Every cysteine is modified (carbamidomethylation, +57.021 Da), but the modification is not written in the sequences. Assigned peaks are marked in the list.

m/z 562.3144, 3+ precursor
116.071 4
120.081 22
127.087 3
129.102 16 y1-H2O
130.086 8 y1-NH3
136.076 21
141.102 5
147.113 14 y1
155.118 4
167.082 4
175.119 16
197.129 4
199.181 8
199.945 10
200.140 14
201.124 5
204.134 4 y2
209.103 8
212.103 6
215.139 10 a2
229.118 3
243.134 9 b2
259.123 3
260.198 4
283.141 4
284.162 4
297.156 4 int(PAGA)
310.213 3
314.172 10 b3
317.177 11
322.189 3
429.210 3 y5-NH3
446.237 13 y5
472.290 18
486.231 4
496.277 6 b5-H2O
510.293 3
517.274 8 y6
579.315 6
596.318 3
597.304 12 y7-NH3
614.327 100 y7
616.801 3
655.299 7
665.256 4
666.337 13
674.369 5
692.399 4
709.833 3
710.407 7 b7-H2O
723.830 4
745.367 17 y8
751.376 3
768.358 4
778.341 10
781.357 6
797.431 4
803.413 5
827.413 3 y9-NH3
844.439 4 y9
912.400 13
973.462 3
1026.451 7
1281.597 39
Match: LEALSITIVMPAGANGK
Reliability: 0.99
Mods: none
Elemental formula: C74H129N19O23S
Monoisotopic mass: 1683.9229 Da
Precursor mass error: -0.9 ppm
Share of listed intensity explained: 42%
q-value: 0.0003
Residues whose order the peaks leave open: L1-E2, L4-I8, G13-N15

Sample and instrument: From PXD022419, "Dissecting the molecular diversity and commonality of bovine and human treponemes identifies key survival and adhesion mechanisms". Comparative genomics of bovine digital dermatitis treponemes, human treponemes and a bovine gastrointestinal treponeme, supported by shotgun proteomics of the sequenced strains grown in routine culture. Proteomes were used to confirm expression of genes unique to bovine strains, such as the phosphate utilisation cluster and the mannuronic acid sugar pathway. Recorded for this sample: organism: Treponema phagedenis; material: cell pellet. The peptides come from proteins digested with trypsin. These spectra were measured on Q Exactive.